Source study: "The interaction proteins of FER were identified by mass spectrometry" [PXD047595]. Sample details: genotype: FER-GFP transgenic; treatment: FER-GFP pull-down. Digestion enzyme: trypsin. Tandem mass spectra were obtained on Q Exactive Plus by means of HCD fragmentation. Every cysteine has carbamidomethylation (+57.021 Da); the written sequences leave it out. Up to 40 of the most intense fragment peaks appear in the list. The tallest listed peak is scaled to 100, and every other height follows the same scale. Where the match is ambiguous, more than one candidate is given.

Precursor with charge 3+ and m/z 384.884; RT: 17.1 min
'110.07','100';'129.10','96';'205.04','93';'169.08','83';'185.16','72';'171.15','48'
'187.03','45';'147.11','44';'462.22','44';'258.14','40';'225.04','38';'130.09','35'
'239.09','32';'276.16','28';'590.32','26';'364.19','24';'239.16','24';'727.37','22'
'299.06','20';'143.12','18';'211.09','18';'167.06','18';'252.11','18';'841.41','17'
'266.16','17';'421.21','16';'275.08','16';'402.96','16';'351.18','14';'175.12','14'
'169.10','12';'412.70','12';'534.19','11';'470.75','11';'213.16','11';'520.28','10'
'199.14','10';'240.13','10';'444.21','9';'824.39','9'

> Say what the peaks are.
{"y1 +K": 147.11, "y2 +E": 276.16, "y4 +GE": 462.22, "y5 +K": 590.32, "y6 +H": 727.37, "y6²⁺": 364.19, "y7 +N": 841.41, "y7²⁺": 421.21, "y8²⁺ +V": 470.75, "y9²⁺ +V": 520.28, "b2 +IV": 213.16, "y1-H2O": 129.10, "y1-NH3": 130.09, "y2-H2O": 258.14, "y4-H2O": 444.21, "y7-NH3": 824.39, "y7-NH3²⁺": 412.70, "a2": 185.16, "internal VV-CO": 171.15, "internal VV": 199.14, "internal NH": 252.11, "internal HK": 266.16, "internal VNH": 351.18, "imm H": 110.07}

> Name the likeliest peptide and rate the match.
IVVNHKGEEK
ID confidence: 99%

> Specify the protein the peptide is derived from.
Heat shock 70 kDa protein 4 (HSP70-4, Q9LHA8), residues 107 to 116 (not unique: other genes encoding it, 1).